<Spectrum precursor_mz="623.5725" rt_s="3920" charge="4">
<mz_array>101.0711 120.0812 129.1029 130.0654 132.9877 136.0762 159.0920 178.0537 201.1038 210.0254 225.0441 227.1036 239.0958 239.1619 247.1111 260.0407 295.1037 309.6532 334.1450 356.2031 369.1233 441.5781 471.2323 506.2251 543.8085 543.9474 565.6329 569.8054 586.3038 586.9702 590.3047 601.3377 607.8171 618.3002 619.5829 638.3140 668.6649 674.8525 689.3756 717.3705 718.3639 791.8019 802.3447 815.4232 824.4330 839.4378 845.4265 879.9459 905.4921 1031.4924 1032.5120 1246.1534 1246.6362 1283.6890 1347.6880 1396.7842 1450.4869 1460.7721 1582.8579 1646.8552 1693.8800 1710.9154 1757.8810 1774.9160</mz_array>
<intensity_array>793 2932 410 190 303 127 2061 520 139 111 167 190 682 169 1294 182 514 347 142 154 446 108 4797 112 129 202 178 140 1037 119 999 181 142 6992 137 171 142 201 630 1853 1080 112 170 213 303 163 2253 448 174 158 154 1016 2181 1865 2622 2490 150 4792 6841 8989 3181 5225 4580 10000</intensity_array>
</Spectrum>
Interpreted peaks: 101.0711 imm(Q); 120.0812 imm(F); 159.0920 imm(W); 309.6532 b5++; 356.2031 b3; 471.2323 b4; 543.8085 y9++; 590.3047 a5; 618.3002 b5; 689.3756 a6; 717.3705 b6; 815.4232 y13-NH3++; 845.4265 b7; 1031.4924 b8; 1283.6890 y11-CH4SO; 1347.6880 y11; 1396.7842 y12-CH4SO; 1460.7721 y12; 1582.8579 y13-CH4SO; 1646.8552 y13; 1710.9154 y14-CH4SO; 1757.8810 y14-NH3; 1774.9160 y14
First choice: RAQDFVQWLM[Oxidation]NTKRNRNNIA, 90%
PTMs: oxidation on M10; Theoretical neutral mass: 2490.2662 Da; Intensity explained: 80%; Backbone bonds with an ion: 8 of 19; Source protein: Pro-glucagon (Gcg, P55095); Protein positions: 70-89; Observed mass: 2490.261 Da; Stretches of unproven order: R1-Q3, M10-N11, T12-A20

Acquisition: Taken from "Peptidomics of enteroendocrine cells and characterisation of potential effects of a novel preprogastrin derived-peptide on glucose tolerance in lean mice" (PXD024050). Taxon: Mus musculus. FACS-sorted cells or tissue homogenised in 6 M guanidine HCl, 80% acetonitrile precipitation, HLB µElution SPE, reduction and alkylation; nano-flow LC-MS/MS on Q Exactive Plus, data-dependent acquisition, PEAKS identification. Data were acquired on peptides that had not been treated with a protease.